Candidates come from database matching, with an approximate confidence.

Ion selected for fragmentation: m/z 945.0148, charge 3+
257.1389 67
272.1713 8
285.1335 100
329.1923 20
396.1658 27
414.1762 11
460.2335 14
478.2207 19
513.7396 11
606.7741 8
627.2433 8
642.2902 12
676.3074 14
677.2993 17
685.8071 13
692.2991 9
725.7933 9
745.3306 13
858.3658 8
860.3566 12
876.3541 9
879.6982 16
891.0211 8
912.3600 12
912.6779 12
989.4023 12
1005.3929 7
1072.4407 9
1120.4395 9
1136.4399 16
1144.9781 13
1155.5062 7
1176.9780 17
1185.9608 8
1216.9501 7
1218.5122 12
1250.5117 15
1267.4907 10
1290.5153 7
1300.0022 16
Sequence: HFESTGRAS[+79.9663]AEGASMM[+15.9949]EDS[+79.9663]SEMGPR
Estimated probability: 40%
Runners-up: HFES[+79.9663]TGRASAEGASMM[+15.9949]EDS[+79.9663]SEMGPR, probability 35%; HFEST[+79.9663]GRASAEGASMM[+15.9949]EDS[+79.9663]SEMGPR, probability 10%
The fragments leave the site open.
Assignments (first sequence): b2+ = 285.1335, a2+ = 257.1389, b3-H2O+ = 396.1658, y3+ = 329.1923, b9-H3PO4++ = 478.2207, y10-H3PO4+ = 1136.4399, y4+ = 460.2335, y6+ = 676.3074, b14-H3PO4++ = 685.8071, y7-H3PO4+ = 745.3306, y8-H3PO4+ = 860.3566, y9-H3PO4+ = 989.4023, p-H3PO4+++ = 912.3600, b13-H3PO4++ = 642.2902, b3+ = 414.1762, b10-H3PO4++ = 513.7396, b14-H2O++ = 725.7933, y2+ = 272.1713, b12-H3PO4++ = 606.7741, b11++ = 627.2433, b11-H3PO4+ = 1155.5062

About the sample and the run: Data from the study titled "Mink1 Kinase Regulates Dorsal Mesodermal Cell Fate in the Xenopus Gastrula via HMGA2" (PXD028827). The specimen is from Xenopus tropicalis. Conditions of this sample: material: whole embryo lysate, soluble fraction; genotype: wild type; treatment: uninjected control; time: stage 12. Instrument used: LTQ Orbitrap Elite.